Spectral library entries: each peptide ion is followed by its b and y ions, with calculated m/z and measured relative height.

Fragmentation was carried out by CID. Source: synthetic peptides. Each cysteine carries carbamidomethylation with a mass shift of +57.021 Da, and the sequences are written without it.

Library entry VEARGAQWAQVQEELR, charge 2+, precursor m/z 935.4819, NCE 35
(288.20 4) (y2)
(417.25 3) (y3)
(456.26 3) (b4)
(546.29 2) (y4)
(549.28 1) (b10^2)
(674.35 3) (y5)
(712.37 3) (b7)
(727.36 1) (b13^2)
(773.42 4) (y6)
(785.91 2) (y13^2)
(821.43 100) (y14^2)
(885.95 1) (y15^2)
(898.45 5) (b8)
(901.47 4) (y7)
(969.49 4) (b9)
(972.51 8) (y8)
(1097.55 5) (b10)
(1158.59 9) (y9)
(1196.62 6) (b11)
(1286.65 3) (y10)
(1324.68 3) (b12)
(1357.69 3) (y11)
(1414.71 12) (y12)
(1453.72 6) (b13)
(1582.76 14) (b14)
(1695.84 6) (b15)

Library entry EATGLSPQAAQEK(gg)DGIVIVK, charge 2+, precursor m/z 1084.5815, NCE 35
(359.16 9) (b4)
(458.33 15) (y4)
(472.24 2) (b5)
(559.27 7) (b6)
(571.42 2) (y5)
(628.44 36) (y6)
(656.33 1) (b7)
(692.89 1) (y12^2)
(743.47 12) (y7)
(756.92 2) (y13^2)
(770.87 2) (b14^2)
(784.38 4) (b8)
(799.38 1) (b15^2)
(805.45 100) (y14^2)
(848.97 65) (y15^2)
(855.42 7) (b9)
(905.51 10) (y16^2)
(926.46 6) (b10)
(934.02 24) (y17^2)
(961.99 3) (b18^2)
(984.54 35) (y18^2)
(985.60 19) (y8)
(1011.53 2) (b19^2)
(1020.06 7) (y19^2)
(1054.52 6) (b11)
(1114.65 17) (y9)
(1183.56 5) (b12)
(1242.71 20) (y10)
(1313.74 27) (y11)
(1384.78 21) (y12)
(1425.70 5) (b13)
(1512.84 2) (y13)
(1540.72 10) (b14)
(1609.89 70) (y14)
(1696.92 20) (y15)
(1710.83 8) (b16)
(1809.90 9) (b17)
(1922.98 4) (b18)

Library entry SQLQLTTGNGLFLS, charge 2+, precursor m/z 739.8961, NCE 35
(216.10 3) (b2)
(329.18 14) (b3)
(366.20 14) (y3)
(457.24 24) (b4)
(479.29 7) (y4)
(536.31 17) (y5)
(570.32 93) (b5)
(650.35 28) (y6)
(671.37 72) (b6)
(707.37 55) (y7)
(772.42 21) (b7)
(808.42 83) (y8)
(829.44 7) (b8)
(909.47 100) (y9)
(943.48 14) (b9)
(1000.51 3) (b10)
(1022.55 48) (y10)
(1113.59 31) (b11)
(1150.61 10) (y11)
(1260.66 34) (b12)

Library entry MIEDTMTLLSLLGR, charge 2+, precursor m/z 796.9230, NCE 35
(232.14 8) (y2)
(245.13 4) (b2)
(345.22 21) (y3)
(374.17 5) (b3)
(458.31 37) (y4)
(489.20 8) (b4)
(545.34 100) (y5)
(552.83 2) (y10^2)
(590.25 16) (b5)
(610.34 2) (y11^2)
(658.42 61) (y6)
(674.86 10) (y12^2)
(721.29 18) (b6)
(731.40 6) (y13^2)
(771.51 26) (y7)
(822.34 11) (b7)
(872.56 51) (y8)
(935.42 30) (b8)
(1003.60 29) (y9)
(1048.51 40) (b9)
(1104.64 15) (y10)
(1135.54 18) (b10)
(1219.67 17) (y11)
(1248.62 8) (b11)
(1348.71 32) (y12)
(1361.71 27) (b12)
(1418.73 10) (b13)

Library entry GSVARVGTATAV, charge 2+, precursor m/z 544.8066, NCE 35
(189.12 8) (y2)
(244.13 3) (b3)
(290.17 8) (y3)
(315.17 2) (b4)
(361.21 3) (y4)
(400.22 3) (b9^2)
(450.75 18) (b10^2)
(462.26 5) (y5)
(471.27 13) (b5)
(472.78 10) (y10^2)
(486.27 100) (b11^2)
(516.30 2) (y11^2)
(519.28 7) (y6)
(570.34 15) (b6)
(618.35 10) (y7)
(627.36 13) (b7)
(728.40 15) (b8)
(774.45 7) (y8)
(799.44 30) (b9)
(845.48 15) (y9)
(900.49 32) (b10)
(971.53 8) (b11)

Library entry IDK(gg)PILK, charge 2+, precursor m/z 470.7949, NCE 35
(147.11 13) (y1)
(229.12 28) (b2)
(260.20 36) (y2)
(341.20 1) (b5^2)
(356.74 76) (y5^2)
(373.28 5) (y3)
(414.25 78) (y6^2)
(568.31 1) (b4)
(681.39 18) (b5)
(712.47 100) (y5)
(794.48 36) (b6)
(827.50 71) (y6)

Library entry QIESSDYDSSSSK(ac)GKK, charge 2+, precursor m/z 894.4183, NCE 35
(332.23 5) (y3)
(371.19 6) (b3)
(425.74 1) (y8^2)
(458.22 3) (b4)
(483.25 2) (y9^2)
(502.33 3) (y4)
(545.26 2) (b5)
(564.78 10) (y10^2)
(589.37 10) (y5)
(622.29 3) (y11^2)
(660.28 14) (b6)
(665.81 6) (y12^2)
(676.40 16) (y6)
(709.33 45) (y13^2)
(728.81 1) (b13^2)
(763.43 10) (y7)
(773.85 47) (y14^2)
(821.37 13) (b15^2)
(823.35 10) (b7)
(830.39 47) (y15^2)
(850.46 100) (y8)
(938.37 22) (b8)
(965.49 40) (y9)
(1025.41 3) (b9)
(1128.55 68) (y10)
(1199.47 2) (b11)
(1243.58 22) (y11)
(1330.61 17) (y12)
(1417.64 21) (y13)
(1456.61 5) (b13)
(1513.63 1) (b14)
(1546.69 11) (y14)
(1641.72 4) (b15)

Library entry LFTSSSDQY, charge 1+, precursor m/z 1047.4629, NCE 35
(310.14 3) (y2)
(362.21 4) (b3)
(425.17 4) (y3)
(449.24 4) (b4)
(512.20 5) (y4)
(536.27 8) (b5)
(599.23 21) (y5)
(623.30 8) (b6)
(686.26 29) (y6)
(738.33 56) (b7)
(787.31 64) (y7)
(866.39 100) (b8)
(934.38 5) (y8)

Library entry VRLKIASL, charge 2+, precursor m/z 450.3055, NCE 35
(132.10 7) (y1)
(219.13 54) (y2)
(256.18 14) (b2)
(290.17 11) (y3)
(305.72 5) (b5^2)
(341.24 23) (b6^2)
(369.26 7) (b3)
(384.76 79) (b7^2)
(400.77 9) (y7^2)
(403.26 4) (y4)
(497.36 39) (b4)
(531.35 4) (y5)
(610.44 55) (b5)
(644.43 14) (y6)
(681.48 100) (b6)
(768.51 11) (b7)

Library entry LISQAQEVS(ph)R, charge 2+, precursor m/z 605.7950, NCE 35
(175.12 4) (y1)
(227.18 34) (b2)
(314.21 10) (b3)
(342.12 20) (y2)
(349.65 2) (y5^2)
(441.19 14) (y3)
(442.27 24) (b4)
(449.19 4) (y7^2)
(492.71 83) (y8^2)
(513.30 34) (b5)
(549.25 25) (y9^2)
(570.23 29) (y4)
(641.36 17) (b6)
(698.29 7) (y5)
(769.32 39) (y6)
(770.40 25) (b7)
(869.47 16) (b8)
(897.38 11) (y7)
(984.41 100) (y8)
(1036.47 2) (b9)

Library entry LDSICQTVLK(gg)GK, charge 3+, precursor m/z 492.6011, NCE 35
(204.13 10) (y2)
(229.12 17) (b2)
(280.18 10) (y4^2)
(316.15 2) (b3)
(329.72 4) (y5^2)
(380.24 2) (y6^2)
(429.23 4) (b4)
(444.27 3) (y7^2)
(446.27 26) (y3)
(524.28 16) (y8^2)
(559.36 100) (y4)
(580.83 4) (y9^2)
(589.27 2) (b5)
(624.34 86) (y10^2)
(636.83 6) (b10^2)
(658.42 14) (y5)
(681.86 27) (y11^2)
(717.32 3) (b6)
(759.47 5) (y6)
(818.37 13) (b7)
(917.44 6) (b8)

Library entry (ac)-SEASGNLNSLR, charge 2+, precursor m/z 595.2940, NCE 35
(175.12 13) (y1)
(259.09 19) (b2)
(288.20 18) (y2)
(301.68 5) (y5^2)
(330.13 61) (b3)
(358.71 4) (y6^2)
(375.24 50) (y3)
(417.16 90) (b4)
(430.73 4) (y8^2)
(466.25 58) (y9^2)
(474.18 9) (b5)
(489.28 68) (y4)
(530.77 42) (y10^2)
(588.23 5) (b6)
(602.36 23) (y5)
(701.31 75) (b7)
(716.40 28) (y6)
(773.43 100) (y7)
(815.35 20) (b8)
(860.46 76) (y8)
(902.39 21) (b9)
(931.50 12) (y9)
(1015.47 22) (b10)
(1060.54 1) (y10)

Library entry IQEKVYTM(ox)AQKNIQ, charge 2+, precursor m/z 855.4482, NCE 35
(371.19 5) (b3)
(374.20 2) (y3)
(499.29 4) (b4)
(502.30 8) (y4)
(598.36 13) (b5)
(604.80 1) (b10^2)
(630.36 5) (y5)
(668.85 4) (b11^2)
(670.36 6) (y11^2)
(701.39 8) (y6)
(725.87 35) (b12^2)
(734.88 10) (y12^2)
(761.42 14) (b6)
(782.41 100) (b13^2)
(798.91 3) (y13^2)
(848.43 1) (y7)
(862.47 3) (b7)
(949.48 13) (y8)
(1009.50 8) (b8)
(1080.54 6) (b9)
(1112.54 19) (y9)
(1208.60 13) (b10)
(1211.61 9) (y10)
(1336.69 10) (b11)
(1339.70 3) (y11)
(1450.74 2) (b12)
(1468.75 2) (y12)
(1563.82 2) (b13)